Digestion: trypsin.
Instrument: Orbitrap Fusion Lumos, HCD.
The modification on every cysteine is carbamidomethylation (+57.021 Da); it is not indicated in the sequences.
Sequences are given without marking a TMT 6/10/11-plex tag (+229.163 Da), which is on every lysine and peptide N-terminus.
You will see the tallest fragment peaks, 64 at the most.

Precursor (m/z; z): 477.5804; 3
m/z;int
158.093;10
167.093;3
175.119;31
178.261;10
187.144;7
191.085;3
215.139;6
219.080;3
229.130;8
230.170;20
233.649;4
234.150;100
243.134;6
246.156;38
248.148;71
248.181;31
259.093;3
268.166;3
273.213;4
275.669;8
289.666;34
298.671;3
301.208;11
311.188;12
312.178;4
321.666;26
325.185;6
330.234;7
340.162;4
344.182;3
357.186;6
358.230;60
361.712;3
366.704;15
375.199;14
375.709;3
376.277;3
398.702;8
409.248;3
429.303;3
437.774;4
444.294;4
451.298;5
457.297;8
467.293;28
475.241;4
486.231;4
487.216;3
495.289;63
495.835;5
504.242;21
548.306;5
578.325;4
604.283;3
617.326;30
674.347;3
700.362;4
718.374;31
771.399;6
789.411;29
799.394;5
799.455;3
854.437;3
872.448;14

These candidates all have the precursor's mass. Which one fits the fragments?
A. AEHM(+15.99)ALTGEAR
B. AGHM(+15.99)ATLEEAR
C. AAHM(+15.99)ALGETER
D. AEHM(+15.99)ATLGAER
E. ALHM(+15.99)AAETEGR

B, namely AGHM(+15.99)ATLEEAR. Match counts for b and y ions: 4 for A, 13 for B, 2 for C, 3 for D and 2 for E.

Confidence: 99%
Peak annotations: 175.119 is y1, 246.156 is y2, 375.199 is y3, 504.242 is y4, 617.326 is y5, 718.374 is y6, 789.411 is y7, 301.208 is b1, 358.230 is b2, 495.289 is b3, 248.148 is b3 2+, 321.666 is b4 2+, 357.186 is b5 2+, 158.093 is y1-NH3, 229.130 is y2-NH3, 486.231 is y4-H2O, 487.216 is y4-NH3, 700.362 is y6-H2O, 771.399 is y7-H2O, 872.448 is y8-CH4SO, 578.325 is b4-CH4SO, 398.702 is b6-H2O 2+, 273.213 is a1, 330.234 is a2, 467.293 is a3, 187.144 is internal TL-CO, 191.085 is internal M(+15.99)A-CO, 215.139 is internal TL, 219.080 is internal M(+15.99)A, 243.134 is internal LE, 259.093 is internal EE, 344.182 is internal TLE, 230.170 is tag ion